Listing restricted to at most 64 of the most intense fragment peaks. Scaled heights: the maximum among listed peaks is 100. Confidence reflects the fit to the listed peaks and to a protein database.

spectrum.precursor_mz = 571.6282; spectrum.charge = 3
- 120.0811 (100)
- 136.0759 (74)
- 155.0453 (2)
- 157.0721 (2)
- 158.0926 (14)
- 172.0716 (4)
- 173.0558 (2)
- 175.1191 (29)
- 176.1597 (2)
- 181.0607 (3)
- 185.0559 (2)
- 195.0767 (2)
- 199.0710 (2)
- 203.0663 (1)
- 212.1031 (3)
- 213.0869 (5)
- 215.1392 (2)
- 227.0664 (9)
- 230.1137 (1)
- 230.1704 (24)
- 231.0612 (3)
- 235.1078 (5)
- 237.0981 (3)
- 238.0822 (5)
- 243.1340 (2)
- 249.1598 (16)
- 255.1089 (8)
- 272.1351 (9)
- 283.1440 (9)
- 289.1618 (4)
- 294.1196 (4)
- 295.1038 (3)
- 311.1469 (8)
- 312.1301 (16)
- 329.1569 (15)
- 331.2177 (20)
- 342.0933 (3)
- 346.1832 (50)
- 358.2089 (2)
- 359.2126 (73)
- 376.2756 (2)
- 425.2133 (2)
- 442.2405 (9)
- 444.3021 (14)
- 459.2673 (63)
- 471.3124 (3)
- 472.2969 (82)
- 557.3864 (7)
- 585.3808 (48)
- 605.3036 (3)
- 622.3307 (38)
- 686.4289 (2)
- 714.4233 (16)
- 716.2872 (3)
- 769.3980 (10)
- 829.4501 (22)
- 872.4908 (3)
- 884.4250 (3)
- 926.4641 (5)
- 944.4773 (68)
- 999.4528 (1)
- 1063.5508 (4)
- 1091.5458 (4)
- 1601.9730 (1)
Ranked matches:
#1 (tmt)-ELLEDDFYIGNR [very high]
Modified residues: a TMT 6/10/11-plex tag on the N-terminus
Chemical formula: C74[13C]4H118N17[15N]O25
Calculated monoisotopic mass: 1711.8620 Da
Error: +0.4 ppm
Share of listed intensity explained: 86%
Backbone bonds with an ion: 11 of 11
Precursor neutral mass: 1711.863 Da
Labelled peaks:
120.0811 imm F
136.0759 imm Y
158.0926 y1-NH3
172.0716 int. GN
175.1191 y1
203.0663 int. DD-CO
215.1392 int. LE-CO
230.1704 cleaved tag
231.0612 int. DD
243.1340 int. LE
272.1351 y2-NH3
289.1618 y2
329.1569 y3-NH3
331.2177 a1
346.1832 y3
359.2126 b1
442.2405 y4-NH3
444.3021 a2
459.2673 y4
472.2969 b2
557.3864 a3
585.3808 b3
605.3036 y5-NH3
622.3307 y5
686.4289 a4
714.4233 b4
769.3980 y6
829.4501 b5
884.4250 y7
926.4641 b6-H2O
944.4773 b6
999.4528 y8
1063.5508 a7
1091.5458 b7

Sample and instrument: Protein digestion was performed with trypsin. Data acquired on Q Exactive HF. Note that fragments of known charge are reported as if singly charged.